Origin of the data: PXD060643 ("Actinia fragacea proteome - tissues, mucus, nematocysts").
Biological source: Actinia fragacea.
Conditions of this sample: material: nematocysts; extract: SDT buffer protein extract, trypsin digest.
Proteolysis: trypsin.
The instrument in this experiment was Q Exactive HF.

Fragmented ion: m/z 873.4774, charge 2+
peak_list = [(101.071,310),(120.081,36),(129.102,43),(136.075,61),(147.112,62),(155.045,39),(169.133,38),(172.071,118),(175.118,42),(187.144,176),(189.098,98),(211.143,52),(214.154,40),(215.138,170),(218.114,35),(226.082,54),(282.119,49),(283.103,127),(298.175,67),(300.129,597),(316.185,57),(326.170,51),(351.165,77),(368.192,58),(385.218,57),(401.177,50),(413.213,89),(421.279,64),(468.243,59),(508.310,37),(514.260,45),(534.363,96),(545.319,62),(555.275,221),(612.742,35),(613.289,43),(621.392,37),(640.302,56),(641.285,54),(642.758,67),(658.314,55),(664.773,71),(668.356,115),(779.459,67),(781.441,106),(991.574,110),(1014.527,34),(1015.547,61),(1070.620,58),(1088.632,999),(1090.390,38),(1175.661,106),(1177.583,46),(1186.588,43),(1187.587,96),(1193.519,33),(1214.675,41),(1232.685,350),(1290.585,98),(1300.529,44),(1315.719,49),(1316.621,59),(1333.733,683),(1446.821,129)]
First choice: GNQITGSPPLLISGTYK - very strong, 99%
Molecular formula: C78H128N20O25
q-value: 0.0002
Protein match: Uncharacterized protein LOC116292758 (LOC116292758, A0A6P8HTF7)
Position in protein: 123-139
Neutral mass: 1744.940 Da
Residues the ladder does not order: G1-N2, P9-L10, G14-Y16
Labelled peaks: y10 (1088.63); y13 (1333.73); b3 (300.13); y12 (1232.69); imm. Q (101.07); y5 (555.28); int. IT-CO (187.14); int. IT (215.14); y14 (1446.82); b3-NH3 (283.10); b2 (172.07); y6 (668.36); y9 (991.57); y7 (781.44); y11 (1175.66); int. PPLLI (534.36); b4 (413.21); int. PPLL (421.28); y1 (147.11); imm. Y (136.08); y4 (468.24); y10-H2O (1070.62); a4 (385.22); b7-H2O (640.30); b7 (658.31); b7-NH3 (641.29); int. PL (211.14); b3-H2O (282.12); y13-H2O (1315.72); b5 (514.26); y1-H2O (129.10); y12-H2O (1214.68); b2-NH3 (155.05); int. PPLLIS (621.39)